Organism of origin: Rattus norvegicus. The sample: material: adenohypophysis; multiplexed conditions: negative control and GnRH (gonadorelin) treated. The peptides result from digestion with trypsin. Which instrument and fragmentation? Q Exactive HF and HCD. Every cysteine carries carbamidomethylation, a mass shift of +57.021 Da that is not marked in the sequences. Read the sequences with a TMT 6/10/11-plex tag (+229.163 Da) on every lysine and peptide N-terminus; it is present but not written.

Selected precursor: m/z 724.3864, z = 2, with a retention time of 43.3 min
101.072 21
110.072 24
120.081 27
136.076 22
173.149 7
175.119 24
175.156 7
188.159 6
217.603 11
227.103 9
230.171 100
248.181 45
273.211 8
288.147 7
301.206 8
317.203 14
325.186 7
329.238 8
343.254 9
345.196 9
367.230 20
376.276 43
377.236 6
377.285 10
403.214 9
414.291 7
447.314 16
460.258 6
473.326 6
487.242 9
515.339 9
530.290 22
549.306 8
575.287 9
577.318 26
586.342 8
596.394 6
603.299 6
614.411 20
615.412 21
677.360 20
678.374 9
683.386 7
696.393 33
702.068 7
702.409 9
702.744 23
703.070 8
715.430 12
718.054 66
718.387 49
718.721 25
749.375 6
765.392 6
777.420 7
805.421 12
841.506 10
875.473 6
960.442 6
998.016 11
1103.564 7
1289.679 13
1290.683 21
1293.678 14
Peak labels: 376.28 y1 +K; 683.39 y3 +FC; 1103.56 y7; 345.20 b1 +D; 765.39 b5; 317.20 a1; 120.08 imm(F); 230.17 intact tag
Assignment: DSFSVFCK 0.85
Modifications: only the fixed ones | Calculated monoisotopic mass: 1446.7583 Da | Matched intensity: 21% | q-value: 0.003 | Protein match: Mannan-binding lectin serine protease 2 (Masp2, Q9JJS8) | Position in protein: 322-329 | Taxon: Rattus norvegicus | Stretches of unproven order: S2-V5, F6-C7